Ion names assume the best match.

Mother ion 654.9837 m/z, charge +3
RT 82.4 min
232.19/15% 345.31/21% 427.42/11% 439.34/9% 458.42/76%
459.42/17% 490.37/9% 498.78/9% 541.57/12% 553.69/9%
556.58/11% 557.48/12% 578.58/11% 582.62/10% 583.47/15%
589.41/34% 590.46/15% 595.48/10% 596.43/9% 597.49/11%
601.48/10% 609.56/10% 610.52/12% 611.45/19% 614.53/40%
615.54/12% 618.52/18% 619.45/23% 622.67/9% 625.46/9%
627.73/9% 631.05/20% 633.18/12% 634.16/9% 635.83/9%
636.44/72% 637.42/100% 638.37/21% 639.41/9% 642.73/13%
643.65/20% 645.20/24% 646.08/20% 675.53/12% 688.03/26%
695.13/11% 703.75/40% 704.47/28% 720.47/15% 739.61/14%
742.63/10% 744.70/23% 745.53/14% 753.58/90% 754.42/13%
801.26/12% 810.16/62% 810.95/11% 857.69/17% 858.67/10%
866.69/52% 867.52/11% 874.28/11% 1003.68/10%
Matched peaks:
- 753.58: b14(2+)
- 458.42: y4
- 810.16: b15(2+)
- 866.69: b16(2+)
- 614.53: y6
- 703.75: b13(2+)
- 589.41: b6
- 688.03: y12(2+)
- 345.31: y3
- 631.05: y11(2+)
- 611.45: b11(2+)
- 459.42: y4 M+1
- 857.69: y8 or b16-H2O(2+)
- 232.19: y2
- 590.46: b6 M+1
- 615.54: y6 M+1
- 675.53: b12(2+)
- 557.48: y5
- 597.49: y6-NH3
- 742.63: y7
- 490.37: b5
Proposed peptide: VVSGM(ox)VNC(pam)NDDQGVLLGR
Confidence: 0.65
Measured neutral mass: 1961.929 Da

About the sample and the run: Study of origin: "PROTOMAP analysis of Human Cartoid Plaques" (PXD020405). Sample origin: Homo sapiens. Sample conditions: material: carotid atherosclerotic plaque tissue; clinical group: carotid atherosclerosis; method: SDS-PAGE in-gel tryptic digest, label-free LC-MS/MS; fraction: gel band 6. The sample was digested using trypsin. The spectra were recorded with CID fragmentation. Fragment m/z values are accurate only to about 0.5.